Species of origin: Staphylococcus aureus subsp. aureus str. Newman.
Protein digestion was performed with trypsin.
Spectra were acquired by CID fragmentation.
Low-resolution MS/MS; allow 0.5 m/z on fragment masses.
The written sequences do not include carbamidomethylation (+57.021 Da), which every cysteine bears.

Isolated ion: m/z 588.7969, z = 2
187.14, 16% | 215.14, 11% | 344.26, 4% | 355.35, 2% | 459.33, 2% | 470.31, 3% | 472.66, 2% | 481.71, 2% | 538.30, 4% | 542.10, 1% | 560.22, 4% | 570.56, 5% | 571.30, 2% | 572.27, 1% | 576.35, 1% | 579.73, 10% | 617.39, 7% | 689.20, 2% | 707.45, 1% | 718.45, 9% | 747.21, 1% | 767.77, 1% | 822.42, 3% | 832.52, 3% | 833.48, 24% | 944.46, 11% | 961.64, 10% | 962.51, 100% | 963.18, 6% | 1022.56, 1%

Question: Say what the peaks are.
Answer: 355.35 = y3 +SIK(+8.01) | 470.31 = y4 +D | 617.39 = y5 +F | 718.45 = y6 +T | 833.48 = y7 +D | 962.51 = y8 +E | 538.30 = y9(2+) +L | 215.14 = b2 +TL | 344.26 = b3 +E | 459.33 = b4 +D | 560.22 = b5 +T | 707.45 = b6 +F | 822.42 = b7 +D | 1022.56 = b9 +SI | 944.46 = y8-H2O | 187.14 = a2 | 579.73 = precursor-H2O(2+)

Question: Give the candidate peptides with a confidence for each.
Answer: TLEDTFDSIK(+8.01)
P(correct): 99%

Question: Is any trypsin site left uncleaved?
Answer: There are none.

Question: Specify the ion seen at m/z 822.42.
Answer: The identity of the m/z 822.42 peak is b7: the first 7 residues (TLEDTFD), charge 1+.

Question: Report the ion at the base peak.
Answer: That's y8 at m/z 962.51, in other words the last 8 residues (EDTFDSIK), charge 1+.

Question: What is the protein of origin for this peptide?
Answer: L-lactate dehydrogenase 2 (ldh2, A6QK89), residues 305 to 314.